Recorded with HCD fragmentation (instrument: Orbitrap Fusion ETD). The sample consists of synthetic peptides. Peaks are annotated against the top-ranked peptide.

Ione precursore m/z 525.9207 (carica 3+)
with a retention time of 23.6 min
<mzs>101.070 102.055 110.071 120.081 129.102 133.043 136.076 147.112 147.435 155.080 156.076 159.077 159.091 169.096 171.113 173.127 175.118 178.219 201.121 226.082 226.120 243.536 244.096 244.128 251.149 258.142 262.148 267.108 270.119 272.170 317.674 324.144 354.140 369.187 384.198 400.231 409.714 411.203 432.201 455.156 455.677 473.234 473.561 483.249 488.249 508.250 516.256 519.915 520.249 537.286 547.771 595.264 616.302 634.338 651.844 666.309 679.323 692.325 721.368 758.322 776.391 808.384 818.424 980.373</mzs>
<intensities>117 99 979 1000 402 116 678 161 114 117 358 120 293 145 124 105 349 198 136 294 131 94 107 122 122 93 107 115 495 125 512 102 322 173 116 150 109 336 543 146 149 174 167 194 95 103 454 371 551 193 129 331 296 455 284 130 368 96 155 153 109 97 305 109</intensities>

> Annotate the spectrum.
175.12 y(1); 272.17 y(2); 400.23 y(3); 537.29 y(4); 634.34 y(5); 317.67 y(5) 2+; 721.37 y(6); 818.42 y(7); 409.71 y(7) 2+; 483.25 y(8) 2+; 547.77 y(9) 2+; 616.30 y(10) 2+; 411.20 y(10) 3+; 473.23 y(11) 3+; 159.08 b(2); 758.32 b(6); 692.33 b(12)-H2O 2+; 519.92 precursor-H2O 3+; 226.12 internal-QP; 267.11 internal-HE; 324.14 internal-WH; 101.07 Q immonium; 102.06 E immonium; 110.07 H immonium; 120.08 F immonium; 159.09 W immonium; 473.56 y(11) 3+ isotope; 520.25 precursor-H2O 3+ isotope

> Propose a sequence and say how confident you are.
GTWHEFPSPHQPR (prob. 99%)